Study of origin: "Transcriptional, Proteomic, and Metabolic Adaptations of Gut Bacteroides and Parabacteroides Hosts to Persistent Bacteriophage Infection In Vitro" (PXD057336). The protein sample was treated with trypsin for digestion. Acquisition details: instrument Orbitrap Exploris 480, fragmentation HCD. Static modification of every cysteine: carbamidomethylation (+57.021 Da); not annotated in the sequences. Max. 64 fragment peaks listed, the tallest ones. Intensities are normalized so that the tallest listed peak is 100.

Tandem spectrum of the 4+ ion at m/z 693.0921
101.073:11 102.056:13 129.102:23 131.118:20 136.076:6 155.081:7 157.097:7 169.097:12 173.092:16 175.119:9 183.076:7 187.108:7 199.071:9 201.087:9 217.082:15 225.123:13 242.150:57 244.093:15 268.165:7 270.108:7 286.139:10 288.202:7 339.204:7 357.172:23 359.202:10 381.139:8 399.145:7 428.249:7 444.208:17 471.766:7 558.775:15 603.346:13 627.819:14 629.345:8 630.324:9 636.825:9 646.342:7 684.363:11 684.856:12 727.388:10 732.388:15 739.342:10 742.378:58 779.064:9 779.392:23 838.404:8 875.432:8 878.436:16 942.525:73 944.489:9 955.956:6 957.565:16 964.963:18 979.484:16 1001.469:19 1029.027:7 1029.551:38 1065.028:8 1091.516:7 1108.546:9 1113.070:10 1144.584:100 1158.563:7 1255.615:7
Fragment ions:
  102.056 a1
  136.076 Y immonium
  173.092 a2
  175.119 y1
  183.076 b2-H2O
  201.087 b2
  268.165 int(PAV)
  270.108 b3-H2O
  339.204 int(PAVA)
  359.202 y3
  558.775 y10 2+
  742.378 y21 3+
  878.436 y8
  979.484 y18 2+
  1029.027 y19 2+
  1113.070 y21 2+
Possible identities:
  EASEQPAVAEGDKLIDTHGAYLDSPR	0.90
Modifications: none
Molecular formula: C118H185N33O44
Calculated mass: 2768.3253 Da
Mass error: +5.0 ppm
Matched intensity: 22%
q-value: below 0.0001
Order not shown by the fragments: E1-A2, S3-Q5, P6-A7, A9-D16, T17-H18, G19-D23, S24-P25
Further peaks fit a co-eluting peptide: IQDSPIESVEIR (2+, m/z 693.37): b2 242.150, y2 288.202, b4 444.208, y5 603.346, y6 732.388, y8 942.525, y9 1029.551, y10 1144.584